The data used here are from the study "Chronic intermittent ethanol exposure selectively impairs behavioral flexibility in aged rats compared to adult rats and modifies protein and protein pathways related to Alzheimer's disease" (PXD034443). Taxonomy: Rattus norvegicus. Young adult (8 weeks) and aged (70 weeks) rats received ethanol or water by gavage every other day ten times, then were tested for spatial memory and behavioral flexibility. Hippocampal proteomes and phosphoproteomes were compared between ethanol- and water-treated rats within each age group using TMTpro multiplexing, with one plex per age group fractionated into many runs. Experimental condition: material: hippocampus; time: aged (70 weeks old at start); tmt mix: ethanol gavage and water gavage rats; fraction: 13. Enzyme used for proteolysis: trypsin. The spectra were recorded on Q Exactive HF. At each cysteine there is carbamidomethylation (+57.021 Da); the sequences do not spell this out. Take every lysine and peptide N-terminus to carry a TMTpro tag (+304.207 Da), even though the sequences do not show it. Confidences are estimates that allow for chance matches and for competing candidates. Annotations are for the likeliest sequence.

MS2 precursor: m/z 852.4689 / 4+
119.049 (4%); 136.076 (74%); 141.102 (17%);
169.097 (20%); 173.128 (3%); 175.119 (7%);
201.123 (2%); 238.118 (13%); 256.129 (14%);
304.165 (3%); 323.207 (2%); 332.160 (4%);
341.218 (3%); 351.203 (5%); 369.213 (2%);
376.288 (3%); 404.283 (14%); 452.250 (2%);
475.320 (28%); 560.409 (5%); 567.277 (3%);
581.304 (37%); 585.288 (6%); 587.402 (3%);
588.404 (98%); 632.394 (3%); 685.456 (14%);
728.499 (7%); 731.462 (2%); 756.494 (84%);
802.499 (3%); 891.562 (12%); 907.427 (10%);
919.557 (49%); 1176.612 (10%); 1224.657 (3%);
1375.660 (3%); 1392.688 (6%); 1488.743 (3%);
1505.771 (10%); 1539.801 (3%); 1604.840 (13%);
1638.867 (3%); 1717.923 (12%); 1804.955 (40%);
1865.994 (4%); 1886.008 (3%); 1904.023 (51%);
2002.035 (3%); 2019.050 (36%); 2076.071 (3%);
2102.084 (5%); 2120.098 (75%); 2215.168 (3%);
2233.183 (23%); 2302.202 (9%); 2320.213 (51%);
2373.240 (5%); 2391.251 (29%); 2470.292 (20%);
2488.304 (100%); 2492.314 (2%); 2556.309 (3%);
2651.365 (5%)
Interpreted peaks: 175.119 [y1+ +R] | 581.304 [y5+] | 907.427 [y8+ +PND] | 1176.612 [y10+ +LR] | 1392.688 [y12+ +SE] | 1505.771 [y13+ +L] | 1604.840 [y14+ +V] | 1717.923 [y15+ +L] | 1804.955 [y16+ +S] | 1904.023 [y17+ +V] | 2019.050 [y18+ +D] | 2120.098 [y19+ +T] | 2233.183 [y20+ +L] | 2320.213 [y21+ +S] | 2391.251 [y22+ +A] | 2488.304 [y23+ +P] | 2651.365 [y24+ +Y] | 404.283 [b1+ +V] | 475.320 [b2+ +A] | 588.404 [b3+ +L] | 685.456 [b4+ +P] | 756.494 [b5+ +A] | 919.557 [b6+ +Y] | 1375.660 [y12-NH3+] | 1488.743 [y13-NH3+] | 1886.008 [y17-H2O+] | 2002.035 [y18-NH3+] | 2102.084 [y19-H2O+] | 2215.168 [y20-H2O+] | 2302.202 [y21-H2O+] | 2373.240 [y22-H2O+] | 2470.292 [y23-H2O+] | 376.288 [a1+] | 560.409 [a3+] | 728.499 [a5+] | 891.562 [a6+] | 141.102 [internal PA-CO] | 169.097 [internal PA] | 173.128 [internal SL-CO] | 201.123 [internal SL] | 238.118 [internal PAS-H2O] | 256.129 [internal PAS] | 332.160 [internal PAY] | 369.213 [internal PASL] | 585.288 [internal PASLTD] | 136.076 [imm. Y]
Best candidate: VALPAYPASLTDVSLVLSELRPNDSGVYR
Reliability: 99%
Modifications: only the fixed ones; Chemical formula: C147[13C]7H249N37[15N]2O47; Bond coverage: 21 of 28; Source protein: Brevican core protein (Bcan, P55068); Protein's organism: Rattus norvegicus; Observed mass: 3405.846 Da; Order not shown by the fragments: S18-E19, L20-R21, P22-D24, S25-Y28